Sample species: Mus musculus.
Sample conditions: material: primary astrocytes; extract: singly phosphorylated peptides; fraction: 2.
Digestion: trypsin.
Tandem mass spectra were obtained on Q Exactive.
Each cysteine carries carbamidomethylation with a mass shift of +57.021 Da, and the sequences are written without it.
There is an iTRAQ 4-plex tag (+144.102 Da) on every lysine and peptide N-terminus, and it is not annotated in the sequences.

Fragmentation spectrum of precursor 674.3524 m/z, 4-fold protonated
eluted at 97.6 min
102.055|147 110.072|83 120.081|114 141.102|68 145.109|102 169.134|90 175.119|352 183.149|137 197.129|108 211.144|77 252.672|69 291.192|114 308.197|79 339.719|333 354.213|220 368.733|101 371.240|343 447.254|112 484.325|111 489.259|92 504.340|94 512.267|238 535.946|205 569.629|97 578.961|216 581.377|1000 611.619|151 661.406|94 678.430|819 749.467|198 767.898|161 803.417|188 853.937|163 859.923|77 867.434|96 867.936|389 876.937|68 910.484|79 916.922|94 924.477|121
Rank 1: SKPYES(ph)SQRNSAEIAPPLPVR
Probability correct: 35%
Lower-ranked matches: SKPYESSQRNS(ph)AEIAPPLPVR, probability 35%; SKPYESS(ph)QRNSAEIAPPLPVR, probability 25%
Too few site-determining ions to place the modification firmly.
From protein: Dedicator of cytokinesis protein 5 (Dock5, B2RY04)
Peaks accounted for, taking the likeliest candidate:
102.055: immonium E
145.109: cleaved tag
169.134: PV-CO internal
175.119: y1
183.149: PL-CO internal
197.129: PV internal
211.144: PL internal
252.672: b2(2+)
291.192: y5(2+)
308.197: PPL internal
339.719: y6(2+)
354.213: y3-NH3
371.240: y3
447.254: b5(2+)
484.325: y4
504.340: b2
581.377: y5
611.619: b13(3+)
661.406: y6-NH3
678.430: y6
749.467: y7
767.898: b11-H3PO4(2+)
803.417: b12-H3PO4(2+)
867.936: b13-H3PO4(2+)
916.922: b13(2+)
924.477: b14-H3PO4(2+)